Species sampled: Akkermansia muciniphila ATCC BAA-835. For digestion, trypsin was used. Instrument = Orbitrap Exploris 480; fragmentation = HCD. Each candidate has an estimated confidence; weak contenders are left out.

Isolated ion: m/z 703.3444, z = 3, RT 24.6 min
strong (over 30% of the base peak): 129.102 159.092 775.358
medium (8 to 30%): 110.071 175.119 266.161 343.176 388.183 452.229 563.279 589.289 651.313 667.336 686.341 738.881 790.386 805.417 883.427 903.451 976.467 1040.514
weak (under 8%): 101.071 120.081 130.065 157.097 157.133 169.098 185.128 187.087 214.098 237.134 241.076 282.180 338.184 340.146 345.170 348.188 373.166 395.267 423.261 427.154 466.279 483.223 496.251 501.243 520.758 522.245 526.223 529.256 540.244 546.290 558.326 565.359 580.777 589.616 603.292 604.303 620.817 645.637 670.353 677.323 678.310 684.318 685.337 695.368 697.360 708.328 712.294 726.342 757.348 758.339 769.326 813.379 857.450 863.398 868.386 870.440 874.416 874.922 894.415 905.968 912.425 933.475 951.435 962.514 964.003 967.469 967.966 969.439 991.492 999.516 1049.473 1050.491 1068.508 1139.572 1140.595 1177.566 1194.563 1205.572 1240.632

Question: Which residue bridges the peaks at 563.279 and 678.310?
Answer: Between the peaks lies a gap of 115.031, matching aspartate (D), for which the residue mass is 115.027.

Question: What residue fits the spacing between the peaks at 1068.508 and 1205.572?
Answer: The spacing of 137.064 matches histidine (H), whose residue mass is 137.059.

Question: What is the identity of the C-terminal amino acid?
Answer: Arginine, symbol R.

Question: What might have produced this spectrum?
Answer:
  GVWWCHVTVHKPDSTAER (near certain, 99%)

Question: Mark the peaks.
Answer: [(175.119, "y1"), (563.279, "y5"), (678.310, "y6"), (775.358, "y7"), (388.183, "y7++"), (903.451, "y8"), (452.229, "y8++"), (1040.514, "y9"), (520.758, "y9++"), (1139.572, "y10"), (1240.632, "y11"), (620.817, "y11++"), (670.353, "y12++"), (738.881, "y13++"), (790.386, "y14++"), (883.427, "y15++"), (589.289, "y15+++"), (976.467, "y16++"), (651.313, "y16+++"), (157.097, "b2"), (343.176, "b3"), (529.256, "b4"), (769.326, "b6"), (868.386, "b7"), (969.439, "b8"), (1068.508, "b9"), (1205.572, "b10"), (603.292, "b10++"), (667.336, "b11++"), (757.348, "y7-H2O"), (758.339, "y7-NH3"), (874.416, "y15-H2O++"), (874.922, "y15-NH3++"), (951.435, "b8-H2O"), (1050.491, "b9-H2O"), (894.415, "b16-NH3++"), (129.102, "a2"), (1177.566, "a10"), (237.134, "internal HV"), (241.076, "internal CH"), (266.161, "internal HK"), (338.184, "internal HVT"), (340.146, "internal CHV"), (345.170, "internal WW-CO"), (373.166, "internal WW"), (427.154, "internal WCH"), (466.279, "internal TVHK"), (526.223, "internal WCHV"), (110.071, "imm H"), (159.092, "imm W")]